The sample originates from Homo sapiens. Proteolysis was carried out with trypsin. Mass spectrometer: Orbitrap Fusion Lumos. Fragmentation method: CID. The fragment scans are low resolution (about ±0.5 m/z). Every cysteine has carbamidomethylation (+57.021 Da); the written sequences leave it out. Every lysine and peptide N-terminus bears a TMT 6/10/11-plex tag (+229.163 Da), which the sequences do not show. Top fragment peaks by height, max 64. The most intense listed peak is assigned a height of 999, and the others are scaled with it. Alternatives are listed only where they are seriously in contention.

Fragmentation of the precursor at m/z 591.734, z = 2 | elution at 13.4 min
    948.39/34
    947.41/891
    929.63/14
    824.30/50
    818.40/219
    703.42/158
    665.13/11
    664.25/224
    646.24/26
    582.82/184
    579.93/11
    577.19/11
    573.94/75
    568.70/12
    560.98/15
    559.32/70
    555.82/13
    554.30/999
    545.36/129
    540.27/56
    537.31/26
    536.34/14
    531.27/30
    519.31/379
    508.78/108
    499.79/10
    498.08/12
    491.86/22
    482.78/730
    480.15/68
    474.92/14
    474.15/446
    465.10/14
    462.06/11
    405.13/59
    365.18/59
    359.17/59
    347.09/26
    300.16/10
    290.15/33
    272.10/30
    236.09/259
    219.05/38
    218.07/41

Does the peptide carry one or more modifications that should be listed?
No, none to report.

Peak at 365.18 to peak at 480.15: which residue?
It works out to 114.97, which fits aspartate (D) (residue mass 115.03).

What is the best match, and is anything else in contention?
ECPSDECG, probability 0.99

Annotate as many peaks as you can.
ion	m/z
y2	236.09
y3	365.18
y4	480.15
y6	664.25
y7	824.30
b1	359.17
b2	519.31
b4	703.42
b5	818.40
b6	947.41
y2-18	218.07
y3-18	347.09
y6-18	646.24
precursor-18^2	582.82
y6 isotope	665.13
b6 isotope	948.39

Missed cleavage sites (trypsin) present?
No missed cleavages.

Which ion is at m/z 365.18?
You are looking at y3 at m/z 365.18, which corresponds to the last 3 residues (ECG), charge 1+.

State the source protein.
Ubiquitin-ribosomal protein eS31 fusion protein (RPS27A, P62979), residues 120 to 127.

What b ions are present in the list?
b1, b2, b4, b5 and b6.